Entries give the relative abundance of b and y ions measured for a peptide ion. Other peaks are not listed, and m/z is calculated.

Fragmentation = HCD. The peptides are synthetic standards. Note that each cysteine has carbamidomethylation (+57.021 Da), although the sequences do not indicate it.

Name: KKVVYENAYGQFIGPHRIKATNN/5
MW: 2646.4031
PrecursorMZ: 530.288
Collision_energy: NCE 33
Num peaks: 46
129.102 16 b2 2+
133.061 25 y1
228.171 1 b4 2+
247.104 11 y2
257.197 4 b2
309.702 1 b5 2+
348.151 5 y3
350.865 2 y9 3+
356.266 4 b3
369.872 1 y10 3+
374.224 3 b6 2+
384.873 1 b10 3+
407.567 2 y11 3+
408.738 3 y7 2+
419.188 6 y4
431.245 12 b7 2+
455.334 8 b4
456.590 1 y12 3+
466.764 23 b8 2+
476.582 1 b12 3+
477.267 5 y8 2+
499.276 1 y13 3+
514.277 2 b13 3+
518.283 3 y14 3+
525.794 29 y9 2+
547.283 5 y5
548.295 11 b9 2+
554.305 100 y10 2+
572.637 1 y15 3+
576.806 10 b10 2+
610.847 44 y11 2+
618.397 4 b5
640.835 16 b11 2+
660.367 2 y6
684.381 29 y12 2+
714.370 7 b12 2+
747.440 3 b6
776.921 10 y14 2+
816.469 2 y7
858.452 3 y15 2+
861.483 4 b7
932.520 8 b8
953.528 1 y8
1050.580 1 y9
1107.602 2 y10
1152.605 1 b10

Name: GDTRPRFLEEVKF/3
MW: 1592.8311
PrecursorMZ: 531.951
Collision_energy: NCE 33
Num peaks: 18
166.086 37 y1
173.056 1 b2
294.181 11 y2
342.183 2 b6 2+
393.250 2 y3
415.717 1 b7 2+
430.204 2 b4
472.259 2 b8 2+
522.292 1 y4
536.780 12 b9 2+
582.824 1 y9 2+
601.302 100 b10 2+
650.836 34 b11 2+
651.335 21 y5
714.883 33 b12 2+
911.487 1 y7
1201.596 1 b10
1300.664 1 b11

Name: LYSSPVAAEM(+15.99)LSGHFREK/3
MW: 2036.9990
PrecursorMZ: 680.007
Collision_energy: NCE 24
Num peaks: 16
147.113 3 y1
277.155 22 b2
364.187 4 b3
430.722 1 y7 2+
451.219 1 b4
625.303 2 y10 2+
660.822 2 y11 2+
696.340 6 y12 2+
745.875 2 y13 2+
773.405 1 y6
794.401 39 y14 2+
837.917 14 y15 2+
860.437 2 y7
881.433 98 y16 2+
881.933 100 b16 2+
962.965 13 y17 2+

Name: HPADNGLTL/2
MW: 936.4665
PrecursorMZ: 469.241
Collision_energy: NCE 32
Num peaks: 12
132.102 53 y1
233.150 100 y2
235.119 50 b2
268.117 4 b5 2+
296.627 6 b6 2+
306.156 5 b3
403.693 11 b8 2+
421.183 11 b4
535.226 7 b5
592.247 91 b6
705.331 62 b7
806.379 11 b8

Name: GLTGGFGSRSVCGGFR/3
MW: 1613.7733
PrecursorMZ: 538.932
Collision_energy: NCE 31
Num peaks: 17
171.113 20 b2
175.119 13 y1
272.160 4 b3
322.187 2 y2
436.230 4 y4
510.267 2 b11 2+
513.251 7 y9 2+
533.272 22 b6
541.762 32 y10 2+
590.293 2 b7
596.261 8 y5
615.296 23 y11 2+
643.807 50 y12 2+
672.317 91 y13 2+
722.841 100 y14 2+
782.361 4 y7
938.463 5 y8

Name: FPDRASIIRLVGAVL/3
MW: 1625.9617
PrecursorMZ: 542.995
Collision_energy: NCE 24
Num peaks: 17
132.102 24 y1
231.170 4 y2
302.207 1 y3
337.666 1 b6 2+
359.229 1 y4
394.208 1 b7 2+
528.801 1 b9 2+
585.343 1 b10 2+
634.877 3 b11 2+
663.388 3 b12 2+
691.928 1 y13 2+
698.907 58 b13 2+
727.482 1 y7
740.454 2 y14 2+
748.441 100 b14 2+
787.410 1 b7
840.567 1 y8

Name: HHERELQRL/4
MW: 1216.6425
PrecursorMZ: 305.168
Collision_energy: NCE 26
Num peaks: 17
132.102 9 y1
138.066 74 b2 2+
187.428 9 b4 3+
230.442 40 b5 3+
268.137 46 b6 3+
275.125 53 b2
280.638 56 b4 2+
288.203 68 y2
345.159 100 b5 2+
362.857 27 b8 3+
401.701 22 b6 2+
407.748 11 y6 2+
416.262 47 y3
465.731 8 b7 2+
472.270 30 y7 2+
529.346 5 y4
689.311 4 b5

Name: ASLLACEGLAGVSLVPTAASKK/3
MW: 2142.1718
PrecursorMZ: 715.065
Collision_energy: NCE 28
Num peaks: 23
147.113 8 y1
159.076 5 b2
272.160 30 b3
351.711 13 y7 2+
385.245 22 b4
401.245 4 y8 2+
456.282 13 b5
501.303 3 y10 2+
579.348 3 y12 2+
614.867 7 y13 2+
699.919 16 y15 2+
702.414 85 y7
764.441 20 y16 2+
801.483 18 y8
844.456 60 y17 2+
879.975 100 y18 2+
915.460 7 b9
936.517 41 y19 2+
986.498 10 b10
1001.599 28 y10
1043.519 7 b11
1157.689 12 y12
1228.726 7 y13

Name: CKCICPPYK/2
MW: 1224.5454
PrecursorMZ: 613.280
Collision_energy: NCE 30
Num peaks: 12
147.113 14 y1
289.133 26 b2
407.229 12 y3
449.164 22 b3
504.282 77 y4
533.265 19 y8 2+
562.248 5 b4
664.312 35 y5
722.278 13 b5
777.396 28 y6
937.427 100 y7
1079.447 5 b8

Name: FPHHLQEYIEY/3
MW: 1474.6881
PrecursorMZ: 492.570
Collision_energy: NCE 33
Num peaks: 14
182.081 100 y1
245.128 4 b2
311.124 1 y2
380.698 14 b6 2+
382.187 3 b3
445.219 55 b7 2+
519.246 7 b4
526.751 33 b8 2+
583.293 2 b9 2+
632.330 9 b5
760.389 10 b6
889.432 35 b7
1052.495 29 b8
1165.579 2 b9